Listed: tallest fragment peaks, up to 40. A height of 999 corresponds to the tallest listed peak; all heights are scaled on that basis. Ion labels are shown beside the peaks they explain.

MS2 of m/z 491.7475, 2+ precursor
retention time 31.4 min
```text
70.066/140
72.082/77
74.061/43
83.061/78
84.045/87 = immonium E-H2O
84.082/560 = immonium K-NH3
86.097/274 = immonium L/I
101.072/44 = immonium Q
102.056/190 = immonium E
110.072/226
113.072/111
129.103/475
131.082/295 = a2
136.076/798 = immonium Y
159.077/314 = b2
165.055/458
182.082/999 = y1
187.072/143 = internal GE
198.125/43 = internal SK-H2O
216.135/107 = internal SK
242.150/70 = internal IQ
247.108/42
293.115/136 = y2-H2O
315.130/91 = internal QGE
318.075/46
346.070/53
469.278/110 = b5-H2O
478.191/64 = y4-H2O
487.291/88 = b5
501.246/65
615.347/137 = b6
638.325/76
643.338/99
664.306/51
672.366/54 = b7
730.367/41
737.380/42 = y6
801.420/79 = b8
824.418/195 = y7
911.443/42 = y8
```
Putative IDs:
  ASSKIQGEY (confident, 99%)
Modified residues: none; Calculated mass: 981.4767 Da; Error: +3.8 ppm; Cleavages seen: 7 of 8; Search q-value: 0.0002; Protein's organism: Homo sapiens; Measured neutral mass: 981.480 Da; Order not shown by the fragments: K4-I5

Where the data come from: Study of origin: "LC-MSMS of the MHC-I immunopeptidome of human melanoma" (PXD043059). Origin (species): Homo sapiens. The sample: extract: MHC class I immunoprecipitated peptides. Protease digestion: not performed. Acquisition instrument: orbitrap.